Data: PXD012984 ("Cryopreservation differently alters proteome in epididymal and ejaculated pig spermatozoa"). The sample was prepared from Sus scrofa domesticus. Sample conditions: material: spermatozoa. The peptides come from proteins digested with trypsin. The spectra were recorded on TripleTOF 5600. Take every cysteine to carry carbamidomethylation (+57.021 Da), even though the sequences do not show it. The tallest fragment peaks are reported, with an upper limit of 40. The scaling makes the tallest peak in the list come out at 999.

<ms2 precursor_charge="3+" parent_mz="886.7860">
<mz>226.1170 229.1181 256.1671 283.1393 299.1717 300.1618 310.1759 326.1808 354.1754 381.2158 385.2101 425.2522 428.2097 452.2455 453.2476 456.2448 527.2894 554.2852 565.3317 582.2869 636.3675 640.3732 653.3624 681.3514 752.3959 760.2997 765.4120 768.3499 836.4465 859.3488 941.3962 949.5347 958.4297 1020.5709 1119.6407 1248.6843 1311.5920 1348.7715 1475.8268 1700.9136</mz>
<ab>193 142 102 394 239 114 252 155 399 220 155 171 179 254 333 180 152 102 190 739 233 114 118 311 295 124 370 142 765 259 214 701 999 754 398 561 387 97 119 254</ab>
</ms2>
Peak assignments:
mz,ion
226.1170,internal-PGA
229.1181,internal-VE
256.1671,internal-AIA
283.1393,internal-PGAG
299.1717,b3
310.1759,y2
354.1754,internal-PGAGA
381.2158,y3
385.2101,internal-AIAE
428.2097,b4
452.2455,y4
453.2476,internal-PGAGAV
565.3317,y5
636.3675,y6
760.2997,b7
765.4120,y7
836.4465,y8
859.3488,b8
941.3962,b9-NH3
949.5347,y9
958.4297,b9
1020.5709,y10
1119.6407,y11
1248.6843,y12
1311.5920,b14
1475.8268,y15
1700.9136,y18
Best hit: NAIEDGCVVPGAGAVEVAIAEALAAYK (99%)
Molecular formula: C116H188N30O39S
Monoisotopic mass: 2657.3371 Da
Precursor mass error: -0.3 ppm
Explained intensity: 77%
Order taken from the database: N1-I3, D5-C7, P10-A12, G13-A14, Y26-K27